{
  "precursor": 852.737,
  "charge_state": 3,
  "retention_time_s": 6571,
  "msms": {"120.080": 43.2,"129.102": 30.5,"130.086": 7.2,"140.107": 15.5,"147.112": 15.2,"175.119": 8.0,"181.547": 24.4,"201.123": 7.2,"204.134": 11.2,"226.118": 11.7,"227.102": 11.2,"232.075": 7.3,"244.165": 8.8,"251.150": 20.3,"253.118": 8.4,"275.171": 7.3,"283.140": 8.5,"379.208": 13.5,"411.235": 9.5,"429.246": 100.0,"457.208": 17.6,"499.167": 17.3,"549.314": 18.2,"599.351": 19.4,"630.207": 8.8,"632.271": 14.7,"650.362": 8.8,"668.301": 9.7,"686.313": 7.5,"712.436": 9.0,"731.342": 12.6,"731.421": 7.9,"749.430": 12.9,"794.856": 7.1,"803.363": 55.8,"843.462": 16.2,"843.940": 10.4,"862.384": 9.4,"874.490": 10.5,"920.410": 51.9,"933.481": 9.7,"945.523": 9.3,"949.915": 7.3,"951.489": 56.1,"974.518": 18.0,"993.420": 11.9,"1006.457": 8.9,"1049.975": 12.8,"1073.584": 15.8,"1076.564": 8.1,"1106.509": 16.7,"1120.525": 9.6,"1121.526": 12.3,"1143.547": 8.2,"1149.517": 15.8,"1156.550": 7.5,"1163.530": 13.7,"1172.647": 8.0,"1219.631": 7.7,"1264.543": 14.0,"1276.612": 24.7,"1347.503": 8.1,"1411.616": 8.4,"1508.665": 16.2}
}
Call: LHQGITVSDPPFDTQPRPDDSFS (0.99)
Modifications: none | Theoretical neutral mass: 2555.1928 Da | Matched intensity: 40% | Bonds covered: 12 of 22 | Protein: Protein Aster-A (GRAMD1A, Q96CP6) | Taxon: Homo sapiens | Stretches of unproven order: L1-H2, G4-I5, S8-D9, T14-Q15, P16-S21, F22-S23
Marked peaks: 120.080 [Imm-F] | 251.150 [b2] | 253.118 [y2] | 379.208 [b3] | 457.208 [DPPF internal] | 549.314 [b5] | 650.362 [b6] | 668.301 [PRPDDS internal] | 686.313 [PPFDTQ internal] | 731.421 [b7-H2O] | 749.430 [b7] | 794.856 [y14-NH3 2+] | 803.363 [y14 2+] | 920.410 [y8] | 933.481 [b9-H2O] | 951.489 [b9] | 1143.547 [b21-H2O 2+] | 1149.517 [y10] | 1264.543 [y11] | 1411.616 [y12] | 1508.665 [y13]
Likely co-fragmented peptide: KDC[Carbamidomethyl]EVVMMIGLPGAGK (2+), giving 147.112 [y1] | 204.134 [y2] | 275.171 [y3] | 429.246 [y5] | 599.351 [y7] | 632.271 [b5] | 712.436 [y8] | 731.342 [b6] | 862.384 [b7] | 974.518 [y10] | 993.420 [b8] | 1073.584 [y11] | 1106.509 [b9] | 1163.530 [b10] | 1172.647 [y12] | 1276.612 [b11]

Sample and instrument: Species in the dataset: Escherichia coli and Homo sapiens. Sample conditions: strain: A549; material: cells; treatment: no fixation; dose: 1 mM labeling reagent; time: 30 min labeling; medium: Ham's F-12K with 10% FBS. The digestion used trypsin. Spectra were recorded on Orbitrap Eclipse using HCD fragmentation.